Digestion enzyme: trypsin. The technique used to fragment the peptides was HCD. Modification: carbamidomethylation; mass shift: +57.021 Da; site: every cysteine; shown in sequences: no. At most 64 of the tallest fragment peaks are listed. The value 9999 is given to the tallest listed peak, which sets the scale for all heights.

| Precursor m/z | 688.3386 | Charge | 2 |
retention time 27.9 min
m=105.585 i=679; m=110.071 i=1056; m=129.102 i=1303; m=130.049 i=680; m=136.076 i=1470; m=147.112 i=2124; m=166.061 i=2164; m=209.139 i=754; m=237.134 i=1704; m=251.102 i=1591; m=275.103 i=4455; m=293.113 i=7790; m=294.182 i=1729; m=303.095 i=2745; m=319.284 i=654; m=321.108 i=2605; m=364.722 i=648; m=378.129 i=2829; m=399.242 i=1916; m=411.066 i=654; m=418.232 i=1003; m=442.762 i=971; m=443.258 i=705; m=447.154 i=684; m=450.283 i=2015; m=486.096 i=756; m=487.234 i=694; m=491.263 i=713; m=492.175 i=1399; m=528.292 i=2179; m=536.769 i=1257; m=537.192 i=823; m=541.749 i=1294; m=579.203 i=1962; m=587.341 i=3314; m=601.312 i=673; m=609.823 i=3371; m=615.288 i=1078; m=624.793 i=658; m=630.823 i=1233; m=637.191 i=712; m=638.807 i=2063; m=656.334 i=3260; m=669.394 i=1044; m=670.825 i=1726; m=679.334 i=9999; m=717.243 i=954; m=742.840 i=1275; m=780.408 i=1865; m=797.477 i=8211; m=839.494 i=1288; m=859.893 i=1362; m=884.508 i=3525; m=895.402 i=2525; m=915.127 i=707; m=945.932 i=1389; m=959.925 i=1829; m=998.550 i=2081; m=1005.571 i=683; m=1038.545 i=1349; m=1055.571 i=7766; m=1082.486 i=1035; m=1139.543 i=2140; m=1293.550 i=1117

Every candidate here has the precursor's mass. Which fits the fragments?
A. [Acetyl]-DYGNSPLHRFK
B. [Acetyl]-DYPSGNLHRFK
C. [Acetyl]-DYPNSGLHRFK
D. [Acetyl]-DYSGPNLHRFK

It's A: [Acetyl]-DYGNSPLHRFK. The b and y ions that match come to 19 for A, 11 for B, 11 for C and 11 for D.

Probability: 99%
Peaks accounted for: 110.071 (imm. H), 129.102 (y1-18), 130.049 (a1), 136.076 (imm. Y), 147.112 (y1), 293.113 (a2), 294.182 (y2), 303.095 (b2-18), 321.108 (b2), 378.129 (b3), 399.242 (y6(2+)), 442.762 (y7(2+)), 450.283 (y3), 491.263 (y8-17(2+)), 492.175 (b4), 528.292 (y9(2+)), 541.749 (b9(2+)), 579.203 (b5), 587.341 (y4), 601.312 (y10-17(2+)), 609.823 (y10(2+)), 615.288 (b10(2+)), 679.334 (precursor-18(2+)), 797.477 (y6), 884.508 (y7), 998.550 (y8), 1038.545 (y9-17), 1055.571 (y9), 1082.486 (b9)